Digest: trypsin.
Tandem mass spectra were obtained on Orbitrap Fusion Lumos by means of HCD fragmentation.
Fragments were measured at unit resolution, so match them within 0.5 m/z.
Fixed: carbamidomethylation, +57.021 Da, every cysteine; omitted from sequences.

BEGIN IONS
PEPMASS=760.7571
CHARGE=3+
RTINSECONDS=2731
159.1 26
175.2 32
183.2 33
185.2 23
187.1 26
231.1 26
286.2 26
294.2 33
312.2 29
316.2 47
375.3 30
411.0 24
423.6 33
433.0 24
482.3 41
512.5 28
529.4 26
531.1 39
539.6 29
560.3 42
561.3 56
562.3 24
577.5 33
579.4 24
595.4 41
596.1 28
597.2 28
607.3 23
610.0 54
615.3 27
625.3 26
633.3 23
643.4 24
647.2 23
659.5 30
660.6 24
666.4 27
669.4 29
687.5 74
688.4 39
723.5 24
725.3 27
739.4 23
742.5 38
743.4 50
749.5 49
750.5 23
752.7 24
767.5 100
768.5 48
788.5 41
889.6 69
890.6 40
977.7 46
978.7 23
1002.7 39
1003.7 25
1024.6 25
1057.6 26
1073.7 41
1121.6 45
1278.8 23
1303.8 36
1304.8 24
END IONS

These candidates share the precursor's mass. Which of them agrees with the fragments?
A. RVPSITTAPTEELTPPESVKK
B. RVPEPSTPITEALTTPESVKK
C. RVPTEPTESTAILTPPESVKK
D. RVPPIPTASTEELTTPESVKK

Option: B; peptide: RVPEPSTPITEALTTPESVKK.

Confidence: firm, 99%
Labelled peaks: {"b7": 767.5, "y6": 687.5, "y8": 889.6, "b7-H2O": 749.5, "b7 iso1": 768.5, "b9": 977.7, "b4": 482.3, "y7": 788.5, "y10": 1073.7, "y8 iso1": 890.6, "y6 iso1": 688.4, "b10-H2O 2+": 531.1, "y9": 1002.7, "y12": 1303.8, "b6": 666.4, "y12 iso1": 1304.8, "y12-H2O 2+ or y18 3+": 643.4, "b5": 579.4, "b8 2+": 433.0, "b12": 1278.8, "b9 iso1": 978.7}